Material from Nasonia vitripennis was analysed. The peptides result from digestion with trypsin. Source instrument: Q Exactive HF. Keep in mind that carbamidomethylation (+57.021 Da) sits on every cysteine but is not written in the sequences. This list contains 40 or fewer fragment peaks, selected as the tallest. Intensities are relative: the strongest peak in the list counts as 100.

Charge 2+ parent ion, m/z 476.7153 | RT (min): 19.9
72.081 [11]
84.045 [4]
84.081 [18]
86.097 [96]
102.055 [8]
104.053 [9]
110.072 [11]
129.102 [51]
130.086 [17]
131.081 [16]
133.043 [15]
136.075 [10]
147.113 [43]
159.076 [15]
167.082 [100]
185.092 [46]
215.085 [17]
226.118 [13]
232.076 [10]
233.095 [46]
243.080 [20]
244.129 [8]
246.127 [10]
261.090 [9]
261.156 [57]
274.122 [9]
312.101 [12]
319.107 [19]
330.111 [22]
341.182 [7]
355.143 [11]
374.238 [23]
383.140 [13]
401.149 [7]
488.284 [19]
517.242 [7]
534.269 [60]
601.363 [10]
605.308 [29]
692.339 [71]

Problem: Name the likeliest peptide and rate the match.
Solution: EMSACINK
ID confidence: 0.99

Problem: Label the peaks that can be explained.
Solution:
imm(L/I): 86.097
y6: 692.339
y4: 534.269
y2: 261.156
y1-H2O: 129.102
a2: 233.095
y1: 147.113
y5: 605.308
y3: 374.238
b3-H2O: 330.111
b2-H2O: 243.080
internal-SAC: 319.107
imm(K-NH3): 84.081
y1-NH3: 130.086
internal-SA-CO: 131.081
imm(C(cam)): 133.043
internal-SA: 159.076
internal-CI-CO: 246.127
internal-AC: 232.076
internal-CI: 274.122
imm(M): 104.053
b2: 261.090
y2-NH3: 244.129
a1: 102.055
y4-NH3: 517.242
b4-H2O: 401.149
imm(E-H2O): 84.045